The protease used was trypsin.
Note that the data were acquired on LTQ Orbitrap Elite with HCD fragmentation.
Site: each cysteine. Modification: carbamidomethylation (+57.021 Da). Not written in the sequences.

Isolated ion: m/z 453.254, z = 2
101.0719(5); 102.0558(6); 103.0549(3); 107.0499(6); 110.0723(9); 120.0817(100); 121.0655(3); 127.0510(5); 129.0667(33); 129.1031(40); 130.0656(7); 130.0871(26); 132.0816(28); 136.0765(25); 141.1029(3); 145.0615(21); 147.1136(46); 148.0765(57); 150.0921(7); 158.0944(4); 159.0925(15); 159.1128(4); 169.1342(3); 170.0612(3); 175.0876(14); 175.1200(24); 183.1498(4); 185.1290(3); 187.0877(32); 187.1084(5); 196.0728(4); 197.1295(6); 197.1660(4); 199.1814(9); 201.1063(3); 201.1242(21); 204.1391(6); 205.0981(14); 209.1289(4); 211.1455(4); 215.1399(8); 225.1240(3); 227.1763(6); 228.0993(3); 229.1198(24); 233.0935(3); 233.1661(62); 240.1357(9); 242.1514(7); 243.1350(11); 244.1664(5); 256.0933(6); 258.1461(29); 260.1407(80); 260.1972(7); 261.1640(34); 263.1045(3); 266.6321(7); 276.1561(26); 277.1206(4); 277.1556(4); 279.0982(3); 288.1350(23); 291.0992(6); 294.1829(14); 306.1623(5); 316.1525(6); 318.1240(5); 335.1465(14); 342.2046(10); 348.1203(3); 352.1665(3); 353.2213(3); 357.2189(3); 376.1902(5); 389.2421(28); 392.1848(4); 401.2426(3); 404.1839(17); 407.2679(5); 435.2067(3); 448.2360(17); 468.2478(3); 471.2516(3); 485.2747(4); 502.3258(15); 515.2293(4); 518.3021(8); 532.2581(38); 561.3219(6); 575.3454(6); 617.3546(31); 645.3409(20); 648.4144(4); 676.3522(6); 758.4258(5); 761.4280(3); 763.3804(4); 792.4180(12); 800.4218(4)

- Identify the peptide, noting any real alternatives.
  - FLLPMER: almost certain

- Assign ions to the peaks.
  120.0817 (immonium F), 233.1661 (a_2), 532.2581 (y_4), 261.1640 (b_2), 175.1200 (y_1), 645.3409 (y_5), 266.6321 (y_4++), 102.0558 (immonium E), 758.4258 (y_6), 515.2293 (y_4-NH3), 158.0944 (y_1-NH3), 435.2067 (y_3)

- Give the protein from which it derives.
  Protein MAM3 (CAALFM_C305410WA, A0A1D8PK91), residues 592 to 598.

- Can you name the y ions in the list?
  y1, y3, y4, y5 and y6.

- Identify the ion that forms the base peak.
  It is immonium F at m/z 120.0817: the immonium ion of phenylalanine.

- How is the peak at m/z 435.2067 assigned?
  m/z 435.2067 represents y_3, namely the last 3 residues (MER), charge 1+.